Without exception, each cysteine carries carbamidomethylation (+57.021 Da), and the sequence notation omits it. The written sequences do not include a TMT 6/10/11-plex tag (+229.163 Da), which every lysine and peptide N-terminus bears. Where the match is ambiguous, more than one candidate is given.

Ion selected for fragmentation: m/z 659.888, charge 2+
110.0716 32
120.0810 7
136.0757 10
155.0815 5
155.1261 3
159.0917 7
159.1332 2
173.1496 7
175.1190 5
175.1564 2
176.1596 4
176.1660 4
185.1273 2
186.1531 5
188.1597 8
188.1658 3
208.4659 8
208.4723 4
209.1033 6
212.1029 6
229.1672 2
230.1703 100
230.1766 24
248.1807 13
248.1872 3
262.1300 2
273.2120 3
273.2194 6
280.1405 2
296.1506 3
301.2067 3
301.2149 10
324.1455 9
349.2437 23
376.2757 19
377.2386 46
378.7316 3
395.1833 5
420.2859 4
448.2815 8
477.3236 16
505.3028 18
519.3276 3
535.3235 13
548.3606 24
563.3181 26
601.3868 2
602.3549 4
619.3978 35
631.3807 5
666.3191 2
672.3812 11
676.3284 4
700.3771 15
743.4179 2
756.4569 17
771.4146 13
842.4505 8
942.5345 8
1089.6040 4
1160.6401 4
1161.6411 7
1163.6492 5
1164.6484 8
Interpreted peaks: y1 at 376.2757 | y2 at 477.3236 | y3 at 548.3606 | y4 at 619.3978 | y5 at 756.4569 | y5++ at 378.7316 | y6 at 942.5345 | b1 at 377.2386 | b2 at 563.3181 | b3 at 700.3771 | b4 at 771.4146 | b5 at 842.4505 | y4-H2O at 601.3868 | a1 at 349.2437 | a2 at 535.3235 | a3 at 672.3812 | a4 at 743.4179 | int. HA at 209.1033 | int. HAA at 280.1405 | int. WH-CO at 296.1506 | int. WH at 324.1455 | int. WHA at 395.1833 | immonium H at 110.0716 | immonium F at 120.0810 | immonium W at 159.0917 | whole tag at 230.1703
Peptide: FWHAATK
Confidence: very high, 99%
Molecular formula: C58[13C]8H97N13[15N]2O13 | Theoretical neutral mass: 1317.7599 Da | Explained intensity: 67% | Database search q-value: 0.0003 | Precursor neutral mass: 1317.761 Da | Residues whose order the peaks leave open: none

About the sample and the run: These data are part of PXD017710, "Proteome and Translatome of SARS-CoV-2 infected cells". The sample derives from Homo sapiens. Experimental condition: run type: fraction series; material: cells; fraction: 8. Enzymatic digestion was performed using trypsin. Peptides were fragmented with HCD and the spectra were recorded on Q Exactive HF.